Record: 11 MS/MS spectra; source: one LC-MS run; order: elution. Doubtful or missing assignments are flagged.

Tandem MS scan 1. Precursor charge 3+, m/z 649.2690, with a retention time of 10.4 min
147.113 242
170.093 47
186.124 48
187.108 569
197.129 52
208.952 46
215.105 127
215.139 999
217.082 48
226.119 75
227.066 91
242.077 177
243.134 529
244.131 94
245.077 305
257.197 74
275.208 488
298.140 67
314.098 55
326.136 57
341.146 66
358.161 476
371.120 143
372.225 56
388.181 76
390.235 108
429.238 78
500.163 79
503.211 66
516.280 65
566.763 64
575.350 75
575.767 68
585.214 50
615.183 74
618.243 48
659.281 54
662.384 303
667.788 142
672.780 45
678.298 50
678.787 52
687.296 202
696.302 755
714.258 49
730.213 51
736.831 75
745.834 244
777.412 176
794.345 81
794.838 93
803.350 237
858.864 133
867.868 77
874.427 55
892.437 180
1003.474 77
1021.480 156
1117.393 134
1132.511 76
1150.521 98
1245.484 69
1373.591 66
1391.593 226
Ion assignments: no assignments
Potential peptides: unassigned

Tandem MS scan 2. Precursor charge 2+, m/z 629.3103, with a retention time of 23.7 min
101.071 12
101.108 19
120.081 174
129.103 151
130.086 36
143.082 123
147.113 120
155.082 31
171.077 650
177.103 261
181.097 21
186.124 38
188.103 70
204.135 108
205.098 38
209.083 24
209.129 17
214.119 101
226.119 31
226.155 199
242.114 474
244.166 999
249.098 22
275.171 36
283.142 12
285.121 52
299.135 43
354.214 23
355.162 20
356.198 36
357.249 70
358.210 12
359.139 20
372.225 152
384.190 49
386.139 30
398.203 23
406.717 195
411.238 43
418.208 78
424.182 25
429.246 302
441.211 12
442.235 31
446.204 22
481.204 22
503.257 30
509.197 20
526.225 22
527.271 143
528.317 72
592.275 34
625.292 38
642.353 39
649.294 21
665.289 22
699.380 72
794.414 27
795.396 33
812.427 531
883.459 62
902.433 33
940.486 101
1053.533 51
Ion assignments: no assignments
Potential peptides: no peptide assigned

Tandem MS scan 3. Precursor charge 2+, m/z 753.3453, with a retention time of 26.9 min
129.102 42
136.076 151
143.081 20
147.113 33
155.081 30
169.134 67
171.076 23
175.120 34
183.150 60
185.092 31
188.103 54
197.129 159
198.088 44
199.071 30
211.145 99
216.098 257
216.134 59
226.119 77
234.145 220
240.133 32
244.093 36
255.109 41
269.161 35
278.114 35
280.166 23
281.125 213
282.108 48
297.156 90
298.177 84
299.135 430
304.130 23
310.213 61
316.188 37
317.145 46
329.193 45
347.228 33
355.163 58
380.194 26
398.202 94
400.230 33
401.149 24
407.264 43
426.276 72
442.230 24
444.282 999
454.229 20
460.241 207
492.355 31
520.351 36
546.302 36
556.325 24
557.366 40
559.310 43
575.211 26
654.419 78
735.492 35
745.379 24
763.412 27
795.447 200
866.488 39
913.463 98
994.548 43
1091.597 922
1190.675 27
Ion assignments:
* 460.241 = y4
* 136.076 = immonium Y
* 913.463 = y9
* 559.310 = y5
* 129.102 = y1-H2O
* 147.113 = y1
* 575.211 = b5-H2O
* 442.230 = y4-H2O
* 745.379 = y7
Potential peptides:
* EGYNEPAADVPSEK (0.85)
Error: +5.2 ppm | Bond coverage: 5 of 13 | Source protein: E3 ubiquitin-protein ligase (UBR3, A0ABI7ZN83) | Taxon: Felis catus
Likely also present: NTTVPGAAPAAGVAPGR (2+, m/z 753.91): y1 175.120, b2 216.098, b3 317.145, y3 329.193, y4 400.230, y6 556.325, y9 795.447, y10 866.488, y12 994.548, y13 1091.597, y14 1190.675

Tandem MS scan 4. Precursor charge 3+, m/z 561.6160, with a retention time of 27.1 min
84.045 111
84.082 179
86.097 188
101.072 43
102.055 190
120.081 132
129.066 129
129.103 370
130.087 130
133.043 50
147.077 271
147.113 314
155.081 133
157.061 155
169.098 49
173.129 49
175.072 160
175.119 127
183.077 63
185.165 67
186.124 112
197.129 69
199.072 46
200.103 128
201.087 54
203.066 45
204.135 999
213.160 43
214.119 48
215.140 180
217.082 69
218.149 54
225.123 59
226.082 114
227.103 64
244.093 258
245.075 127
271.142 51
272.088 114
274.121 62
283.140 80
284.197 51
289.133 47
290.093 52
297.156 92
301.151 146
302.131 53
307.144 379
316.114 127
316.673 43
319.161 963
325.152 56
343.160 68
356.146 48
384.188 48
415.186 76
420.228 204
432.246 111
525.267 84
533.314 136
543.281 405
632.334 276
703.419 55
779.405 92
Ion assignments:
* 307.144 = y2
* 129.103 = y1-H2O
* 147.113 = y1
* 420.228 = y3
* 102.055 = immonium E
* 86.097 = immonium L/I
* 84.082 = immonium K-NH3
* 533.314 = y4
* 130.087 = y1-NH3
* 84.045 = immonium E-H2O
* 225.123 = b2-NH3
* 133.043 = immonium C(cam)
* 289.133 = y2-H2O
* 101.072 = a1
Potential peptides:
* QIPTGIYEC[Carbamidomethyl]SLLC[Carbamidomethyl]K via the M+1 peak (0.80)

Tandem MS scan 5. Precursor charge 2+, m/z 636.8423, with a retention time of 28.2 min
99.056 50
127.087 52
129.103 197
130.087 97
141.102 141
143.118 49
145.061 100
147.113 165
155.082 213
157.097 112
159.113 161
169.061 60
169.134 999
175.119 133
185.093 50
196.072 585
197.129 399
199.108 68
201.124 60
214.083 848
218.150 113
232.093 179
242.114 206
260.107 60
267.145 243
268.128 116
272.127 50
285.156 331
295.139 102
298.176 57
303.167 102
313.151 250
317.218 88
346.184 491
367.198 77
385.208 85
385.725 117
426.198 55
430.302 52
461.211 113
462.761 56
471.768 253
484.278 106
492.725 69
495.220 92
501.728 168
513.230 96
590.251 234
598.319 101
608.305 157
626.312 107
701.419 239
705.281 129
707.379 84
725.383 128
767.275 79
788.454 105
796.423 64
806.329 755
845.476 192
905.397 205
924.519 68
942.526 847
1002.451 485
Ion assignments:
* 214.083 = b3-H2O
* 942.526 = y10
* 471.768 = y10^2
* 313.151 = b4-H2O
* 701.419 = y7
* 242.114 = int(PGS)
* 129.103 = y1-H2O
* 845.476 = y9
* 232.093 = b3
* 147.113 = y1
* 385.725 = y8-H2O^2
* 218.150 = y2
* 484.278 = int(PSSIV)
* 788.454 = y8
* 145.061 = b2
* 130.087 = y1-NH3
* 513.230 = int(PGSPSS)
* 317.218 = y3
* 385.208 = int(PSSI)
* 924.519 = y10-H2O
* 201.124 = y2-NH3
* 462.761 = y10-H2O^2
* 426.198 = int(PGSPS)
* 430.302 = y4
* 272.127 = int(SPS)
Potential peptides:
* GSSVPGSPSSIVAK (0.99)
Error: -1.6 ppm | Bond coverage: 10 of 13 | Source protein: HP domain-containing protein (DMTN, A0ABI7Z725) | Taxon: Felis catus

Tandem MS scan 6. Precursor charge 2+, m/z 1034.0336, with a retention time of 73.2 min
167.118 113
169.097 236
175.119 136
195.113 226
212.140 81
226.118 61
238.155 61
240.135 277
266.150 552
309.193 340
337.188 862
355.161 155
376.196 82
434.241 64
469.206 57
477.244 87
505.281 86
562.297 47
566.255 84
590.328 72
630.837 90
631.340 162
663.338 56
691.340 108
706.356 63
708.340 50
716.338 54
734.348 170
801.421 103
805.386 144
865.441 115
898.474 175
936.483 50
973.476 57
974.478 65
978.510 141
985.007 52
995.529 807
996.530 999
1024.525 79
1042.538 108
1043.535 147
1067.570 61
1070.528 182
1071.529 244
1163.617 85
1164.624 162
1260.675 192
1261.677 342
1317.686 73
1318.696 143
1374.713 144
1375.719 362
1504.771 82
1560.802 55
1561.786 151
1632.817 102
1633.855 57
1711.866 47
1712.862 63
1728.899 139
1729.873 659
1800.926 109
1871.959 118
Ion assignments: no assignments
Potential peptides: none found

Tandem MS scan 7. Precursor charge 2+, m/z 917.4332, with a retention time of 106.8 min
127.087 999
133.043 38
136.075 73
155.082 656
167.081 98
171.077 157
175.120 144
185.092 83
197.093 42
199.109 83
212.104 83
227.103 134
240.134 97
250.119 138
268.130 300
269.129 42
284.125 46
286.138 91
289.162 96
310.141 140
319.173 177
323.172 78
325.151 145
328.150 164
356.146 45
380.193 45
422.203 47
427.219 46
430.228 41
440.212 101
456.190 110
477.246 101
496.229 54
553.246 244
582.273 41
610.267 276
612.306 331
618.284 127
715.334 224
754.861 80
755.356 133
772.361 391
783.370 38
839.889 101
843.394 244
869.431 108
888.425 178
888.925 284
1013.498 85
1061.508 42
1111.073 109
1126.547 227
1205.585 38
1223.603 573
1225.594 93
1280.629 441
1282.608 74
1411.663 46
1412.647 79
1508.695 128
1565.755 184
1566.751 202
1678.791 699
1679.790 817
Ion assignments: no assignments
Potential peptides: unassigned

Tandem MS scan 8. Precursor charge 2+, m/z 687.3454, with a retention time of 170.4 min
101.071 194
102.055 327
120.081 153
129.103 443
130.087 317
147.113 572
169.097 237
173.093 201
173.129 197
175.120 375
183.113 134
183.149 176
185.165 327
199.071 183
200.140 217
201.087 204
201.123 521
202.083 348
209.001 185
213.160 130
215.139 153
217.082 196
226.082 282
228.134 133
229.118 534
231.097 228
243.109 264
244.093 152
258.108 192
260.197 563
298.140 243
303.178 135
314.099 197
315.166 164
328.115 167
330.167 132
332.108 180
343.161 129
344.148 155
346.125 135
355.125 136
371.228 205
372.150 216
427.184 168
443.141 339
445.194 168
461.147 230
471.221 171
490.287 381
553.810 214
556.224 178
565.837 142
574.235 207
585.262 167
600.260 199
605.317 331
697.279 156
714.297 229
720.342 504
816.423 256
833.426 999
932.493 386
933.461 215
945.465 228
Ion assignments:
* 175.120 = y1
* 102.055 = immonium E
* 816.423 = y7
* 298.140 = b3-H2O
* 169.097 = b2-H2O
* 945.465 = y8
* 101.071 = immonium Q
* 303.178 = y2
Potential peptides:
* VSELEAELAEQR (0.90)
Error: -5.2 ppm | Bond coverage: 4 of 11 | Source protein: Huntingtin interacting protein 1 (HIP1, A0ABI7WAI4) | Taxon: Felis catus
Likely also present: VENQENVSNLVIDDTELK (3+, m/z 687.01): y1 147.113, b2 229.118, y2 260.197, b3 343.161, b4 471.221, y4 490.287, b5 600.260, y5 605.317, y6 720.342, y7 833.426, y8 932.493

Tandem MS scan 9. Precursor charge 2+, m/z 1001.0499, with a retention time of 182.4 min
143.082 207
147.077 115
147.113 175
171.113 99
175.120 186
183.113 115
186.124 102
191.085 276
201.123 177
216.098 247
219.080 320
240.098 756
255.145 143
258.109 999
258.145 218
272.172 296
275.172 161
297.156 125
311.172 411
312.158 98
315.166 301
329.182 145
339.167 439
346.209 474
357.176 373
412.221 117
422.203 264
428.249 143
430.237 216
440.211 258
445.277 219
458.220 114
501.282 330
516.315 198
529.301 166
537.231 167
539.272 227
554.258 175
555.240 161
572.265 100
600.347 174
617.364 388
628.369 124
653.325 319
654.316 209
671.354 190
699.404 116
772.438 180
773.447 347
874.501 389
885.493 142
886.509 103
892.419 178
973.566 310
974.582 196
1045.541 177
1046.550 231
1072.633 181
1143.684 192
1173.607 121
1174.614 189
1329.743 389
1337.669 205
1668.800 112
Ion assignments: no assignments
Potential peptides: none found

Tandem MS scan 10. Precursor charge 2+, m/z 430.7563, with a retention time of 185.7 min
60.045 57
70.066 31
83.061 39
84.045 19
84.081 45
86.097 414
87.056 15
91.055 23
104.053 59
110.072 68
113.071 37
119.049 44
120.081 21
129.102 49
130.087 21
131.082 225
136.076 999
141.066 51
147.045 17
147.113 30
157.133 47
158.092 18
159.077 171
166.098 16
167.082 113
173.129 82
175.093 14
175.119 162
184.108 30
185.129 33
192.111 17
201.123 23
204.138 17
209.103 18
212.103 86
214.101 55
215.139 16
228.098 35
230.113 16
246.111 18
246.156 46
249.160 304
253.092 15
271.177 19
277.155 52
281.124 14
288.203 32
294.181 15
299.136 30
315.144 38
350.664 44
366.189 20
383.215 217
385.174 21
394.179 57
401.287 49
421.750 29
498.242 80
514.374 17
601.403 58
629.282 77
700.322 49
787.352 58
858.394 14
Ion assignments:
* 86.097 = immonium L/I
* 175.119 = y1
* 104.053 = immonium M
* 601.403 = y5
* 60.045 = immonium S
* 401.287 = y3
* 288.203 = y2
* 421.750 = parent-H2O^2
* 271.177 = y2-NH3
* 84.045 = immonium Q-NH3
* 158.092 = y1-NH3
* 514.374 = y4
Potential peptides:
* QMSLLLR (0.80)
Likely also present: YLASASAMDHAR (3+, m/z 431.54): y2 246.156, b2 277.155, y3 383.215, y4 498.242, y5 629.282, y6 700.322, y7 787.352, y8 858.394

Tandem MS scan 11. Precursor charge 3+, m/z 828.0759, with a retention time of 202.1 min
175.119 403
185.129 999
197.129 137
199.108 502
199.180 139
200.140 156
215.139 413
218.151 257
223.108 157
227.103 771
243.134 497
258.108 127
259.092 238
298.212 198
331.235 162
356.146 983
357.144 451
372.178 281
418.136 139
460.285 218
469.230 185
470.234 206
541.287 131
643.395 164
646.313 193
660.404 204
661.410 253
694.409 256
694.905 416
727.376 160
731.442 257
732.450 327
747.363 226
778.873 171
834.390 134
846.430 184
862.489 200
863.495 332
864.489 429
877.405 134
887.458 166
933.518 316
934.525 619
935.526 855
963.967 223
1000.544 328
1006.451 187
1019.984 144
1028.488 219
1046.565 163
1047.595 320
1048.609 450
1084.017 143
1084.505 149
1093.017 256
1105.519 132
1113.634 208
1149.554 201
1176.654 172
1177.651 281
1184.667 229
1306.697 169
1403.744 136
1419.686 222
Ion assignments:
* 185.129 = b2
* 372.178 = int(LEE)
* 218.151 = y2
* 1093.017 = y18^2
* 963.967 = y16^2
* 1419.686 = y12
* 1028.488 = y17^2
* 1149.554 = y19^2
* 298.212 = b3
* 1006.451 = y8
* 778.873 = y13^2
* 331.235 = y3
* 200.140 = y2-H2O
* 1084.505 = y18-NH3^2
* 1019.984 = y17-NH3^2
* 1084.017 = y18-H2O^2
* 834.390 = y14-NH3^2
* 877.405 = y7
* 1105.519 = y9
Potential peptides:
* ALLEEIEQHGEKVEEC[Carbamidomethyl]QELAK (0.99)
Error: +0.1 ppm | Bond coverage: 11 of 20 | Source protein: Plectin (PYGM, A0ABI7VTX6) | Taxon: Felis catus

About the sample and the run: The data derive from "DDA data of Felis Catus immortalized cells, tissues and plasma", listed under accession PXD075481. organism=Felis catus. The sample: material: brain tissue; health: healthy. Digestion was done with trypsin. The spectra come from Q Exactive HF, and fragmentation was by HCD.